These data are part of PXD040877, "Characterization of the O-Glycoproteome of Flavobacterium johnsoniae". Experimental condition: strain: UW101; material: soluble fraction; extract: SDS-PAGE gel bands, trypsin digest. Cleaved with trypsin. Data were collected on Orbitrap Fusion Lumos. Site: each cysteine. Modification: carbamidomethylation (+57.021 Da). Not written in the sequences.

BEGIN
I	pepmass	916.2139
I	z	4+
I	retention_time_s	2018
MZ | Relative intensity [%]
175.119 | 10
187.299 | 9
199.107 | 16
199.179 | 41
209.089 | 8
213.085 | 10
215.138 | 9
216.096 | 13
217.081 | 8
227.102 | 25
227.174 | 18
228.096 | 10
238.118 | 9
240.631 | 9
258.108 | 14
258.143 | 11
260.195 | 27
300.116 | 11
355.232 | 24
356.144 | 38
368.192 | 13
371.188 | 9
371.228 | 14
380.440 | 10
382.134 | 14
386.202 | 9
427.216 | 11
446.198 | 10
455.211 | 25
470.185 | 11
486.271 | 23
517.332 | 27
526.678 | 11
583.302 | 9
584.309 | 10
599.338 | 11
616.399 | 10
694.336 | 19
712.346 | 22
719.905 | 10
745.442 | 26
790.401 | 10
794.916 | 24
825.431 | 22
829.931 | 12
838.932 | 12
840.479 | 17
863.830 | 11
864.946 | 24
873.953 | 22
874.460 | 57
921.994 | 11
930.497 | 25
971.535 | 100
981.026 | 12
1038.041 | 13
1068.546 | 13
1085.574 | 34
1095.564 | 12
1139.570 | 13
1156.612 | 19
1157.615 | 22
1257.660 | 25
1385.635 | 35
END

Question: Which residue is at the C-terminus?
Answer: Residue: lysine (K).

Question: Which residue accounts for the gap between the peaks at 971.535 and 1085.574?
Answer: That is a gap of 114.039, so it matches asparagine (N) (residue mass 114.043).

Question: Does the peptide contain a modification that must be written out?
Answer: No modifications to list.

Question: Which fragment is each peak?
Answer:
y2	260.195
y4	517.332
y5	616.399
y6	745.442
y8	971.535
y8²⁺	486.271
y9	1085.574
y10	1156.612
y11	1257.660
b2	227.174
b3	355.232
b7	840.479
b13²⁺	794.916
b15²⁺	873.953
b16²⁺	930.497
b17²⁺	981.026
b18²⁺	1038.041
y3-H2O	371.228
y9-NH3	1068.546
b15-H2O²⁺	864.946
a2	199.179
internal PE-CO	199.107
internal PE-H2O	209.089
internal LT	215.138
internal TN	216.096
internal SE	217.081
internal PE	227.102
internal QE	258.108
internal EK	258.143
internal PEE	356.144
internal QEK-H2O	368.192
internal LQE	371.188
internal QEK	386.202
internal PEEV	455.211
internal NPEE	470.185
internal PEEVK	583.302
internal PEEVKE	712.346
y10 isotope	1157.615

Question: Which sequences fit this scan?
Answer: LLQEKLDLTFYHSSAITNNSETANPEEVKELK - 99%

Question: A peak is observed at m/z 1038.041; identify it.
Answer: m/z 1038.041 is assigned as b18²⁺, that is, the first 18 residues (LLQEKLDLTFYHSSAITN), charge 2+.